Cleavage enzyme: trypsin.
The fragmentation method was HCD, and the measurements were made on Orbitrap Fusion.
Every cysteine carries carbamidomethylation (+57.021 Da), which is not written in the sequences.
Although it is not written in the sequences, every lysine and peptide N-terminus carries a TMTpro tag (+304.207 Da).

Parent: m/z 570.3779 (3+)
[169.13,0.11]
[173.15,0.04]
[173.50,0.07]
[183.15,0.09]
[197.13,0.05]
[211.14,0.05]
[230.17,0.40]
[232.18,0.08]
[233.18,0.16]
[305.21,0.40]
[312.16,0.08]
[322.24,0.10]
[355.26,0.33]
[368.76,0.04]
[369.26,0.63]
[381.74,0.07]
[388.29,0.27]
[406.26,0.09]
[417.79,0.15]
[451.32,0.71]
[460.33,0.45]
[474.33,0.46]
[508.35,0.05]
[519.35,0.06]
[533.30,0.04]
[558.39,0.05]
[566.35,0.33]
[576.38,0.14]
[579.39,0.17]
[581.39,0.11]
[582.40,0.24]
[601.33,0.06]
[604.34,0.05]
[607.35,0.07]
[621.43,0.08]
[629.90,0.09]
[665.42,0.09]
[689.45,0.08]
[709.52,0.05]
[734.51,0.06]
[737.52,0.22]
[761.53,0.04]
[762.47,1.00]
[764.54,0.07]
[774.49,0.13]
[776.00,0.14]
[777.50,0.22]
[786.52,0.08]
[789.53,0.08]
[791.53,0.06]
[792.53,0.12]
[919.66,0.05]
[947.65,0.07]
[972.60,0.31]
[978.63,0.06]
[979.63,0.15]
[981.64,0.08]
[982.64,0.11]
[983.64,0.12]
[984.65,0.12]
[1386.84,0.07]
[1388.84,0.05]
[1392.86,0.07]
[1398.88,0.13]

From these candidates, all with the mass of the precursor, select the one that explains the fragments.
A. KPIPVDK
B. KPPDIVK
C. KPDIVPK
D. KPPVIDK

A = KPIPVDK. b and y ions with a match: 12 for A, 6 for B, 6 for C and 7 for D.

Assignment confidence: 99%
Explained peaks:
- y4, 762.47
- y1, 451.32
- b1++, 369.26
- b3++, 474.33
- intact tag, 305.21
- y2, 566.35
- y6, 972.60
- b1, 737.52
- b2++, 417.79
- internal-PV-CO, 169.13
- y3, 665.42
- b6++, 629.90
- internal-PI-CO, 183.15
- internal-PVD, 312.16
- b3, 947.65
- y4++, 381.74
- internal-PI, 211.14
- a3, 919.66
- a1, 709.52
- internal-PV, 197.13